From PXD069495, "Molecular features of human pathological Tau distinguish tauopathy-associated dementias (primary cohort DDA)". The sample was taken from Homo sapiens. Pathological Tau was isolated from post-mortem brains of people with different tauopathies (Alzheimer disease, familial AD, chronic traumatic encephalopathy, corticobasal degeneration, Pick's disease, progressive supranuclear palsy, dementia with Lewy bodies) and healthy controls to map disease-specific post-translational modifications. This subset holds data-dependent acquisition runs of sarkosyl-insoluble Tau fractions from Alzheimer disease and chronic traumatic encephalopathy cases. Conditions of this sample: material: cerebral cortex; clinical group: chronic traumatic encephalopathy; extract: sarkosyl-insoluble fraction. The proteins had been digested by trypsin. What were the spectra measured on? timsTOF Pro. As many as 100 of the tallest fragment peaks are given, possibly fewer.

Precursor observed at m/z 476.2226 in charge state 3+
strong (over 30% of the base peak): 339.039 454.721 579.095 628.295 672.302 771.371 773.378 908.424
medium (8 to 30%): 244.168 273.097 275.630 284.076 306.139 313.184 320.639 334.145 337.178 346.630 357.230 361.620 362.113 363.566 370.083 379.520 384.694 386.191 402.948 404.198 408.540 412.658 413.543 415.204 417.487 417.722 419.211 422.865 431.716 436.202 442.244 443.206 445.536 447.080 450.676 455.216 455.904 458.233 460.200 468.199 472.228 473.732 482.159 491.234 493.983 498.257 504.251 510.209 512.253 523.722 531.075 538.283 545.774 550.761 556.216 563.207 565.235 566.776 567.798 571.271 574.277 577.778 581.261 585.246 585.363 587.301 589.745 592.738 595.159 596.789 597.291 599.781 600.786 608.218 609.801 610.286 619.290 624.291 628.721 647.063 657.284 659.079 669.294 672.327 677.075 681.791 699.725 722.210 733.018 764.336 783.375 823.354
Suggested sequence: GNTM(ox)VHVC(pam)WHR (firm)
Calculated mass: 1425.6394 Da | Error: +4.6 ppm | Backbone bonds with an ion: 7 of 10 | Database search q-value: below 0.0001 | From protein: FERM, ARHGEF and pleckstrin domain-containing protein 1 (FARP1, Q9Y4F1) | Measured neutral mass: 1425.646 Da
Labelled peaks: 386.191: y(5)++; 454.721: y(6)++; 460.200: internal-VC(pam)W; 498.257: y(3); 504.251: y(7)++; 545.774: y(8)-CH4SO++; 577.778: y(8)++; 619.290: y(9)-H2O++; 628.295: y(9)++; 672.302: y(4); 771.371: y(5); 908.424: y(6)